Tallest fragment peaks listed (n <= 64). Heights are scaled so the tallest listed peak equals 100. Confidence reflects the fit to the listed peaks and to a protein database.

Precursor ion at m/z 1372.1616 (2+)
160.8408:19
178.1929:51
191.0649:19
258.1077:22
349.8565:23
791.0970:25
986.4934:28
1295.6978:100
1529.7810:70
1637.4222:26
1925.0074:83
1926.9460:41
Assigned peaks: 986.4934 [y9], 1295.6978 [y12], 1529.7810 [y14], 1925.0074 [y18]
ID: SEASEWEPNAISFPLVLDDVNPSAR
ID confidence: 0.60

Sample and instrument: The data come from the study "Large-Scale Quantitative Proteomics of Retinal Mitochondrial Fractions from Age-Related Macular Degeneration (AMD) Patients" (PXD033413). The sample derives from Homo sapiens. Conditions of this sample: material: retinal pigment epithelium, organelle-enriched fraction; clinical group: early AMD (Minnesota Grading System stage 2). Digestion protease: trypsin. The peptides were measured on Orbitrap Fusion Lumos.